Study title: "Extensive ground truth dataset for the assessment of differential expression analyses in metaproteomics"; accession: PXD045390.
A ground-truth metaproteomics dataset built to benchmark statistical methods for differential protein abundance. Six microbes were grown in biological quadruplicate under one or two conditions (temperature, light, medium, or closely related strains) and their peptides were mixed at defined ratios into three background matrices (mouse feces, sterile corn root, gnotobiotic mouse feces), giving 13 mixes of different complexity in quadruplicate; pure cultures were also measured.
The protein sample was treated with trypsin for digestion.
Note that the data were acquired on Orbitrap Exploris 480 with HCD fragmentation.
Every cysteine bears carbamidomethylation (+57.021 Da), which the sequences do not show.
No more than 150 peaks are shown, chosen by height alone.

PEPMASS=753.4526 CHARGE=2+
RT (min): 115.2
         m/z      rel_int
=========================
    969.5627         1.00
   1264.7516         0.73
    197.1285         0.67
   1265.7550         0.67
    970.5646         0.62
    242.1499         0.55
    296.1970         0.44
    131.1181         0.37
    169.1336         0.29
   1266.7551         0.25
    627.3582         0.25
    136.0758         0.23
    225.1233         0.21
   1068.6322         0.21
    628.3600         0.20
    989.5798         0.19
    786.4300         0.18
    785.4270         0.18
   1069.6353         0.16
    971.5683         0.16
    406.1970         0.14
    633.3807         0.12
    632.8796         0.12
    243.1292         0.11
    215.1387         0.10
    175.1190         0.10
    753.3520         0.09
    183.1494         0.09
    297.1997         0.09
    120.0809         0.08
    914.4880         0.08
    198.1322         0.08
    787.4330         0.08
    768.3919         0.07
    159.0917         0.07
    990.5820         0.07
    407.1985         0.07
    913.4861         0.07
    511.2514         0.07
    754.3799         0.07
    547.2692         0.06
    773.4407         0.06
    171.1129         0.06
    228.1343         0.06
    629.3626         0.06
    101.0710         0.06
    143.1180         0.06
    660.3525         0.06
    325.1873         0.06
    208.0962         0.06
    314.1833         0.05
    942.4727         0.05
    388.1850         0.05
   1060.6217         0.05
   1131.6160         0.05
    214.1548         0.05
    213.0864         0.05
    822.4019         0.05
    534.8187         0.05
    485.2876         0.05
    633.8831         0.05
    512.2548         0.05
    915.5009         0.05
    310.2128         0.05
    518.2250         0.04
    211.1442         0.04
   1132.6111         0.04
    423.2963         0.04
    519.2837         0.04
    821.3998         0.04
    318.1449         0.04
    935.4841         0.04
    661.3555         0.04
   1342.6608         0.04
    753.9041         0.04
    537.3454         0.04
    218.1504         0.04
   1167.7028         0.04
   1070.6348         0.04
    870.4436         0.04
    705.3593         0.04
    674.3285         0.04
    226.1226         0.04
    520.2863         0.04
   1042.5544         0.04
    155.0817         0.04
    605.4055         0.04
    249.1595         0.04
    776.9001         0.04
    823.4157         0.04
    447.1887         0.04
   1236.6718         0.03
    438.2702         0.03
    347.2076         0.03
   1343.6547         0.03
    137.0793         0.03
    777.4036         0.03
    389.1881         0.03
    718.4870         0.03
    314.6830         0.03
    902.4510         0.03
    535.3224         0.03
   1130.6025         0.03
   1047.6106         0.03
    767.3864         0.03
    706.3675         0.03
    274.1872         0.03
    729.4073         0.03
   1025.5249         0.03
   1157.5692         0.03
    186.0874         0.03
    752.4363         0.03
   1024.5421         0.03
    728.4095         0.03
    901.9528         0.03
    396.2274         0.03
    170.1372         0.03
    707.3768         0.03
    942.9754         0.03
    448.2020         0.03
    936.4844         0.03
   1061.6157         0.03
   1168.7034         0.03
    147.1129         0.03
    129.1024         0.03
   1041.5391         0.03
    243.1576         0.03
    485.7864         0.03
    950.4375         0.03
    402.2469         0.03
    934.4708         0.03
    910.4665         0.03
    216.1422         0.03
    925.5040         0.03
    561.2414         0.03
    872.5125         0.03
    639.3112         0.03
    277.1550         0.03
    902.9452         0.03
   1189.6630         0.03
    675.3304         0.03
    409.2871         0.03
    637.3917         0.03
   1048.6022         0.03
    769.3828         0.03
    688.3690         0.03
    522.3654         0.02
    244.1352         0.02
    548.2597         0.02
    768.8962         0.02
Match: LQPVVPVLIVDDAK
Match confidence: confident, 99%
Mods: none | Precursor mass error: +2.8 ppm
Fragment assignments: {"147.1129": "y1", "218.1504": "y2", "448.2020": "y4", "547.2692": "y5", "660.3525": "y6", "773.4407": "y7", "872.5125": "y8", "969.5627": "y9", "485.2876": "y9++", "1068.6322": "y10", "534.8187": "y10++", "1167.7028": "y11", "1264.7516": "y12", "632.8796": "y12++", "242.1499": "b2", "438.2702": "b4", "537.3454": "b5", "129.1024": "y1-H2O", "225.1233": "b2-NH3", "214.1548": "a2", "296.1970": "int(PVV)", "310.2128": "int(PVL)", "325.1873": "int(QPV)", "423.2963": "int(PVLI)", "522.3654": "int(PVLIV)", "605.4055": "int(PVVPVL)", "637.3917": "int(PVLIVD)", "101.0710": "immonium Q", "297.1997": "int(PVV) isotope", "485.7864": "y9++ isotope", "535.3224": "y10++ isotope", "633.3807": "y12++ isotope", "633.8831": "y12++ 2nd isotope", "661.3555": "y6 isotope", "970.5646": "y9 isotope", "971.5683": "y9 2nd isotope", "1069.6353": "y10 isotope", "1070.6348": "y10 2nd isotope", "1168.7034": "y11 isotope", "1265.7550": "y12 isotope", "1266.7551": "y12 2nd isotope"}
Likely interfering peptide: ELYLWPINADQQGTPQQVR, charge 3, m/z 752.72; its peaks: y1 175.1190, y2 274.1872, y3 402.2469, b3 406.1970, b4 519.2837, y5 627.3582, b5 705.3593, y6 728.4095, y7 785.4270, y8 913.4861, b7 915.5009, y9 1041.5391